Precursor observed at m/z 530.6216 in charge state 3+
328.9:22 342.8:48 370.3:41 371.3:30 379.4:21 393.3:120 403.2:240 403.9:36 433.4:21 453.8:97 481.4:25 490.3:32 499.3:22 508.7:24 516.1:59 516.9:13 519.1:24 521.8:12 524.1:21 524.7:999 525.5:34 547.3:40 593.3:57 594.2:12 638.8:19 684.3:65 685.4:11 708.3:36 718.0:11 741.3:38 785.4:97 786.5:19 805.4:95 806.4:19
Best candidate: [TMT6plex]-LGFHTPDC[Carbamidomethyl]GK[TMT6plex]
Probability correct: 0.99
Competing matches: none in contention
Calculated monoisotopic mass: 1588.8437 Da | Organism: Mus musculus | Observed mass: 1588.843 Da
Labelled peaks: 393.3: b5++, 403.2: y5++, 453.8: y6++, 499.3: b7++, 524.7: prec-H2O+++, 547.3: b3+, 593.3: y3+, 594.2: y3+ 13C, 684.3: b4+, 685.4: b4+ 13C, 708.3: y4+, 785.4: b5+, 786.5: b5+ 13C, 805.4: y5+, 806.4: y5+ 13C

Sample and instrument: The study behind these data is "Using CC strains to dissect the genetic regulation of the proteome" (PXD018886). Source organism: Mus musculus. Liver lysed in urea/EPPS, reduced, alkylated, Lys-C/trypsin digested, TMT11plex labelled with pooled reference channel, basic pH reversed-phase fractionation (12 of 24 fractions), nanoLC on Accucore C18, Orbitrap Fusion Lumos SPS-MS3. The proteins had been digested by trypsin. Acquired on Orbitrap Fusion Lumos with CID. The fragment scans are low resolution (about ±0.5 m/z).